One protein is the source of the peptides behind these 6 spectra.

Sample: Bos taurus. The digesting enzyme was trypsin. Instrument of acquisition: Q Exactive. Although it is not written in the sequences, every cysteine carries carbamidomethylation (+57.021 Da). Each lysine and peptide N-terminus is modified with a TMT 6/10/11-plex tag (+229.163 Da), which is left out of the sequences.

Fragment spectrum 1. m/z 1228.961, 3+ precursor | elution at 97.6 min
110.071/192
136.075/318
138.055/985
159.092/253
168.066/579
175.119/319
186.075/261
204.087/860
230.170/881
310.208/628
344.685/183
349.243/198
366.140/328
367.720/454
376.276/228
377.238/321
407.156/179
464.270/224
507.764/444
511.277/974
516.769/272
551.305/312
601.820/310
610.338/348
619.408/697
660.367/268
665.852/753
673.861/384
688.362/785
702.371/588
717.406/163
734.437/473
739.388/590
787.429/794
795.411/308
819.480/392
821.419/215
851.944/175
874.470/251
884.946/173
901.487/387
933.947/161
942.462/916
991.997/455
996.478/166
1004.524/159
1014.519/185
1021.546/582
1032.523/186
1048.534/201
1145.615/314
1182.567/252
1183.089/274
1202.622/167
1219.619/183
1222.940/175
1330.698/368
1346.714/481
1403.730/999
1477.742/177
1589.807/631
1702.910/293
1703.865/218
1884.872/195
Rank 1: FSSHVSGTLGQFYQDVLWGPLDTADDSKR
Probability correct: 99%
Could also be: -
Peak identities:
1403.730 → y11
511.277 → y7^2+
942.462 → b15^2+
230.170 → whole tag
787.429 → b5
688.362 → b4
665.852 → b11^2+
619.408 → y3
1589.807 → y12
310.208 → y3^2+
739.388 → b12^2+
702.371 → y11^2+
1021.546 → y7
1346.714 → y10
734.437 → y4
991.997 → b16^2+
367.720 → y4^2+
507.764 → b8-18^2+
901.487 → y14^2+
673.861 → y10^2+
1330.698 → b11
377.238 → b1
175.119 → y1
136.075 → immonium Y
1145.615 → b9
551.305 → b3
601.820 → b10^2+
795.411 → y12^2+
1702.910 → y13
516.769 → b8^2+
660.367 → a4
159.092 → immonium W
874.470 → b6
464.270 → b2
1048.534 → b17^2+
349.243 → a1
110.071 → immonium H
1032.523 → b8
1014.519 → b8-18
344.685 → b4^2+
407.156 → internal YQD
851.944 → y13^2+
884.946 → b14^2+
1202.622 → b10
717.406 → y4-17
933.947 → b15-17^2+
1004.524 → y7-17

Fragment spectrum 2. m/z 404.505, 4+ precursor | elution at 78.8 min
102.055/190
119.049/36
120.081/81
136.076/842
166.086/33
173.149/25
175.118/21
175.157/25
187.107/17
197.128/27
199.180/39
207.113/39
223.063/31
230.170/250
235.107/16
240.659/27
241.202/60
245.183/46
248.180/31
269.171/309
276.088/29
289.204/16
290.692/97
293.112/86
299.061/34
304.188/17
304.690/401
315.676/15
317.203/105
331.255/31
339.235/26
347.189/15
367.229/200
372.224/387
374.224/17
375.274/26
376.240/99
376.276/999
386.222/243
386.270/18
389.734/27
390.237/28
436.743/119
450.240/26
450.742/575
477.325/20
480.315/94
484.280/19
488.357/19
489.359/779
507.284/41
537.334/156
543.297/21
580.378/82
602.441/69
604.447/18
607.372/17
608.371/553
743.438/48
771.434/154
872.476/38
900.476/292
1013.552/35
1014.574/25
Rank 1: HLGAYELLLK
Probability correct: 99%
Could also be: -
Peak identities:
376.276 → y1
136.076 → immonium Y
489.359 → y2
450.742 → b6^2+
608.371 → b4
304.690 → b4^2+
269.171 → b3^2+
900.476 → b6
230.170 → whole tag
386.222 → b5^2+
367.229 → b1
102.055 → immonium E
537.334 → b3
771.434 → b5
480.315 → b2
293.112 → internal YE
580.378 → a4
602.441 → y3
743.438 → a5
245.183 → y2^2+
507.284 → b7^2+
207.113 → internal AY-28
872.476 → a6
1013.552 → b7
240.659 → b2^2+
339.235 → a1
235.107 → internal AY

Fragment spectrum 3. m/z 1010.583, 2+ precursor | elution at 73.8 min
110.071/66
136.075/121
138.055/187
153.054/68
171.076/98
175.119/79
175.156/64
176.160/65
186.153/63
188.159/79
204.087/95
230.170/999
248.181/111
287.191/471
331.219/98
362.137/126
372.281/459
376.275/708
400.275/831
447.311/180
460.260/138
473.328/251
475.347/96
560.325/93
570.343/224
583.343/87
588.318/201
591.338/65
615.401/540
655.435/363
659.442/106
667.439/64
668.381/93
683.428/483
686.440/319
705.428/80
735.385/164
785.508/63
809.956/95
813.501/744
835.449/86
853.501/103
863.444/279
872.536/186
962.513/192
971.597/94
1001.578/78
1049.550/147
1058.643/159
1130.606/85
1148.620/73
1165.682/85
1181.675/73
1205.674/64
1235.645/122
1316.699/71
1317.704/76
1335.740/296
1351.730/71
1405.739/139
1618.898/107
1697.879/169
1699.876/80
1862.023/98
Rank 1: TEQFQVSVSVAPAAK
Probability correct: 90%
Could also be: -
Peak identities:
230.170 → whole tag
376.275 → y1
615.401 → y4
686.440 → y5
863.444 → b5
588.318 → b3
962.513 → b6
872.536 → y7
447.311 → y2
735.385 → b4
1058.643 → y9
1049.550 → b7
1405.739 → b11
460.260 → b2
1235.645 → b9
331.219 → b1
971.597 → y8
560.325 → a3
835.449 → a5
1130.606 → b8-18
1001.578 → precursor-18^2+
1317.704 → b10-18 13C
1148.620 → b8
1316.699 → b10-18
785.508 → y6

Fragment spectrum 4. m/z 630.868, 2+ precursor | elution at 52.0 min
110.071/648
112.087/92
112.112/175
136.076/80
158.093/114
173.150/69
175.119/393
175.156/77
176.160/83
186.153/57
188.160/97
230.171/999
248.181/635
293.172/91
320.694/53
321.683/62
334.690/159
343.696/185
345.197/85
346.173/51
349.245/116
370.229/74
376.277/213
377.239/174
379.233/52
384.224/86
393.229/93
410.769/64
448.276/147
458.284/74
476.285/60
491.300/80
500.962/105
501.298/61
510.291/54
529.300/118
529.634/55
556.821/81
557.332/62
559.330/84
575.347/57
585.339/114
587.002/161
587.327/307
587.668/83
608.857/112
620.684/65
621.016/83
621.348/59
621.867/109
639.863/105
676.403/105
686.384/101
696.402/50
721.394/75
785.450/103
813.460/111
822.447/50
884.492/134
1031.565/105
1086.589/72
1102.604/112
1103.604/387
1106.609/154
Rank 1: FAHTVITSR
Probability correct: 99%
Could also be: -
Peak identities:
230.171 → whole tag
110.071 → immonium H
175.119 → y1
343.696 → b4^2+
377.239 → b1
334.690 → b4-18^2+
448.276 → b2
884.492 → y8
349.245 → a1
158.093 → y1-17
585.339 → b3
813.460 → y7
621.867 → precursor-18^2+
676.403 → y6
785.450 → b5
686.384 → b4
393.229 → b5^2+
112.087 → immonium R-17
384.224 → b5-18^2+
476.285 → y4
575.347 → y5
346.173 → y3-17

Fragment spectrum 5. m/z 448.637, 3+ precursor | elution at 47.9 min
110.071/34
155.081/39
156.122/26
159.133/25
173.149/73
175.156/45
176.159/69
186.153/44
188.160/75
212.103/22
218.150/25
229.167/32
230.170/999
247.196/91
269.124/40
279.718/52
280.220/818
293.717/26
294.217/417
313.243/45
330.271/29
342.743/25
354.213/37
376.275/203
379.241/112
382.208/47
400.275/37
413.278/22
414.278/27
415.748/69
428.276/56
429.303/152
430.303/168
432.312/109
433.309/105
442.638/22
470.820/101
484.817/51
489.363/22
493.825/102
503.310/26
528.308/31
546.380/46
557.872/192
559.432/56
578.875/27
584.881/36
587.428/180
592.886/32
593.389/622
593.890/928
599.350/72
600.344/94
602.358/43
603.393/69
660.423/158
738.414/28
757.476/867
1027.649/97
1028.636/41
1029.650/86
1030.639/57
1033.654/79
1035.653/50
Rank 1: KPGGGLK
Probability correct: 99%
Could also be: -
Peak identities:
230.170 → whole tag
757.476 → y6
294.217 → b1^2+
376.275 → y1
587.428 → b1
660.423 → y5
379.241 → y6^2+
559.432 → a1
428.276 → b5^2+
484.817 → b6^2+
382.208 → internal PGGGL
546.380 → y3
269.124 → internal PGGG
342.743 → b2^2+
489.363 → y2
442.638 → precursor-18^3+
212.103 → internal PGG

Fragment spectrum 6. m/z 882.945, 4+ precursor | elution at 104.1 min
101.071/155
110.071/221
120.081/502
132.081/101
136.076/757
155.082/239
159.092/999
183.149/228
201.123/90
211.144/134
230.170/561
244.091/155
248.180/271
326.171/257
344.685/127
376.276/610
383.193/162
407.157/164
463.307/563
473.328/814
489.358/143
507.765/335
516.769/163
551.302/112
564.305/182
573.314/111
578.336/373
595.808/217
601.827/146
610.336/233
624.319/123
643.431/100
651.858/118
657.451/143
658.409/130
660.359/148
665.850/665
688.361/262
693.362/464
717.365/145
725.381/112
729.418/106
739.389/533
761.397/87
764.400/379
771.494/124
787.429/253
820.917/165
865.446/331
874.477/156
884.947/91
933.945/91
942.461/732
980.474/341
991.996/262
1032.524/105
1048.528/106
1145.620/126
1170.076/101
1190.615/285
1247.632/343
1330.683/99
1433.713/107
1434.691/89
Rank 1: FSSHVSGTLGQFYQDVLWGPLDTADDSK
Probability correct: 99%
Could also be: -
Peak identities:
159.092 → immonium W
136.076 → immonium Y
942.461 → b15^2+
665.850 → b11^2+
376.276 → y1
463.307 → y2
230.170 → whole tag
739.389 → b12^2+
120.081 → immonium F
693.362 → y4
764.400 → y5
578.336 → y3
1247.632 → y10
980.474 → y7
507.765 → b8-18^2+
865.446 → y6
1190.615 → y9
688.361 → b4
991.996 → b16^2+
326.171 → internal PLD
787.429 → b5
155.082 → internal GP
183.149 → internal PL-28
110.071 → immonium H
595.808 → y9^2+
564.305 → b9-18^2+
820.917 → b13^2+
407.157 → internal YQD
516.769 → b8^2+
383.193 → internal GPLD
244.091 → internal QD
101.071 → immonium Q
601.827 → b10^2+
717.365 → y11^2+
211.144 → internal PL
344.685 → b4^2+
1145.620 → b9
624.319 → y10^2+
551.302 → b3
573.314 → b9^2+
1433.713 → y11
1048.528 → b17^2+
1032.524 → b8
1170.076 → b19^2+
933.945 → b15-17^2+
884.947 → b14^2+

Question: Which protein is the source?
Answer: Inter-alpha-trypsin inhibitor heavy chain H4 (ITIH4, Q3T052).

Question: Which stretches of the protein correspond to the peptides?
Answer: FAHTVITSR (49-57), TEQFQVSVSVAPAAK (126-140), HLGAYELLLK (154-163), KPGGGLK (637-643), FSSHVSGTLGQFYQDVLWGPLDTADDSK (853-880), FSSHVSGTLGQFYQDVLWGPLDTADDSKR (853-881).

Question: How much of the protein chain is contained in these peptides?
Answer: The protein has 916 residues and they cover 70 of them (8%).